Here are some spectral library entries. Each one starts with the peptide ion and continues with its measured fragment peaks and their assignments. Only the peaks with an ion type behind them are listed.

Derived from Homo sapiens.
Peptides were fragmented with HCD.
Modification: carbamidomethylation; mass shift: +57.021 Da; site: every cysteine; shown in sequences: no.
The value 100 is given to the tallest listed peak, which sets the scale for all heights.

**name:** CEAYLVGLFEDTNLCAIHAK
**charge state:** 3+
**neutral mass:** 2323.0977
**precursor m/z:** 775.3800
• 361.117 — 100 [b3]
• 290.082 — 70 [b2]
• 355.209 — 52 [y3]
• 699.361 — 45 [y6]
• 262.087 — 43 [a2]
• 1142.551 — 42 [y10]
• 200.140 — 39 [y2-H2O]
• 201.124 — 34 [y2-NH3]
• 812.455 — 33 [y7]
• 1271.606 — 31 [y11]
• 926.494 — 31 [y8]
• 1418.671 — 28 [y12]
• 1027.538 — 27 [y9]
• 524.178 — 25 [b4]
• 539.329 — 20 [y5]
$$$$
Confidence in the match: probable

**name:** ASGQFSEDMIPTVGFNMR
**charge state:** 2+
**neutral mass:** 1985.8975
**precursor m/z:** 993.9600
• 921.462 — 100 [y8]
• 624.294 — 23 [y5]
• 1496.676 — 17 [y13]
• 1034.558 — 15 [y9]
• 1165.589 — 14 [y10]
• 1280.614 — 14 [y11]
• 1643.776 — 10 [y14]
• 159.077 — 9 [b2]
• 904.448 — 9 [y8-NH3]
• 175.120 — 8 [y1]
• 344.157 — 5 [b4]
• 173.129 — 4 [internal TV-CO]
• 1409.659 — 4 [y12]
• 201.124 — 4 [internal TV]
• 186.088 — 4 [internal GQ]
• 273.120 — 4 [internal SGQ]
• 903.461 — 3 [y8-H2O]
• 824.417 — 3 [y7]
• 183.149 — 3 [internal IP-CO]
• 723.360 — 3 [y6]
• 171.113 — 2 [internal PT-CO]
• 199.108 — 2 [internal PT]
• 211.146 — 2 [internal IP]
• 183.113 — 2 [internal TV-H2O]
$$$$
Confidence in the match: secure

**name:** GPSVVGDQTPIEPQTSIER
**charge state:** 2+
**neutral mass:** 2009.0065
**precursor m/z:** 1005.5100
• 1169.615 — 100 [y10]
• 830.433 — 55 [y7]
• 1270.665 — 23 [y11]
• 323.172 — 20 [b4-H2O]
• 422.241 — 20 [b5-H2O]
• 1669.833 — 19 [y15]
• 341.185 — 18 [b4]
• 1513.755 — 10 [y13]
• 175.120 — 9 [y1]
• 959.485 — 9 [y8]
• 224.103 — 7 [b3-H2O]
• 841.407 — 7 [b9]
• 612.290 — 6 [b7]
• 313.187 — 5 [a4]
• 155.084 — 4 [b2]
$$$$
Confidence in the match: secure

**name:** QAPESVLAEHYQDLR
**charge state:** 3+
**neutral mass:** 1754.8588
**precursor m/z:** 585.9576
• 288.202 — 100 [y2]
• 159.112 — 45 [internal SV-CO]
• 519.594 — 36 [y13(3+)]
• 778.889 — 34 [y13(2+)]
• 187.107 — 23 [internal SV]
• 580.288 — 22 [precursor-NH3(3+)]
• 227.102 — 20 [internal PE]
• 665.839 — 20 [y11(2+)]
• 172.108 — 20 [a2]
• 182.092 — 20 [b2-H2O]
• 200.102 — 19 [b2]
• 1031.473 — 15 [y8]
• 726.327 — 15 [b13-NH3(2+)]
• 175.118 — 9 [y1]
• 199.107 — 9 [internal PE-CO]
• 110.071 — 9 [H immonium]
• 136.075 — 8 [Y immonium]
• 730.354 — 8 [y12(2+)]
• 579.955 — 8 [precursor-H2O(3+)]
• 694.350 — 7 [y5]
• 183.075 — 6 [b2-NH3]
• 707.361 — 6 [b7-H2O]
• 316.148 — 6 [internal ESV]
• 413.201 — 6 [internal PESV]
• 960.450 — 6 [y7]
• 531.279 — 5 [y4]
• 101.071 — 5 [a1]
• 831.398 — 5 [y6]
• 516.247 — 4 [y8(2+)]
• 416.212 — 4 [y6(2+)]
$$$$
Confidence in the match: secure

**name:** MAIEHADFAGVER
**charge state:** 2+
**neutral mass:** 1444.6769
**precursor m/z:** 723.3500
• 678.361 — 100 [y6]
• 864.424 — 95 [y8]
• 1001.486 — 64 [y9]
• 793.388 — 64 [y7]
• 175.120 — 51 [y1]
• 110.072 — 45 [H immonium]
• 203.086 — 43 [b2]
• 501.247 — 43 [y9(2+)]
• 187.072 — 31 [internal AD]
• 1130.537 — 28 [y10]
• 386.204 — 27 [y3-NH3]
• 460.254 — 23 [y4]
• 249.099 — 23 [internal EH-H2O]
• 531.293 — 22 [y5]
• 175.091 — 21 [a2]
• 120.081 — 18 [F immonium]
• 159.077 — 16 [internal AD-CO]
• 267.110 — 15 [internal EH]
• 209.104 — 13 [internal HA]
• 228.135 — 12 [internal AGV]
• 768.342 — 12 [b7]
• 556.757 — 11 [y10-H2O(2+)]
• 243.135 — 8 [internal IE]
• 622.309 — 8 [y11(2+)]
• 304.163 — 7 [y2]
• 1112.522 — 7 [y10-H2O]
• 1243.620 — 6 [y11]
• 215.140 — 6 [internal IE-CO]
• 565.768 — 6 [y10(2+)]
• 986.456 — 6 [b9]
$$$$
Confidence in the match: secure

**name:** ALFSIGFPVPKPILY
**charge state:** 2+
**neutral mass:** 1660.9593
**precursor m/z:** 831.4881
• 730.448 — 100 [y6]
• 226.155 — 74 [internal PK]
• 926.569 — 67 [y8]
• 1130.661 — 51 [y10]
• 120.081 — 45 [F immonium]
• 401.217 — 42 [b4-H2O]
• 505.302 — 38 [y4]
• 549.376 — 29 [internal PKPIL]
• 185.128 — 25 [b2]
• 571.325 — 21 [b6-H2O]
• 157.133 — 19 [a2]
• 1073.649 — 18 [y9]
• 295.164 — 17 [y2]
• 419.228 — 16 [b4]
• 211.143 — 15 [internal PI]
• 332.197 — 12 [b3]
• 324.228 — 12 [internal PIL]
• 436.292 — 11 [internal PKPI]
• 183.149 — 10 [internal PI-CO]
• 1330.771 — 10 [y12]
• 136.075 — 10 [Y immonium]
• 1243.734 — 10 [y11]
• 235.107 — 10 [internal FS]
• 632.410 — 9 [internal PVPKPI]
• 633.402 — 9 [y5]
• 514.304 — 9 [b5-H2O]
• 718.391 — 8 [b7-H2O]
• 422.275 — 7 [internal PVPK]
• 207.112 — 7 [internal FS-CO]
• 197.128 — 7 [internal PV]
• 201.123 — 6 [internal SI]
• 169.134 — 5 [internal PV-CO]
• 589.331 — 4 [b6]
• 217.097 — 4 [internal FS-H2O]
• 182.080 — 4 [y1]
• 339.237 — 4 [internal KPI]
• 487.294 — 4 [y4-H2O]
• 173.128 — 3 [internal SI-CO]
• 302.149 — 3 [internal GFP]
• 405.213 — 3 [internal FSIG]
$$$$
Confidence in the match: secure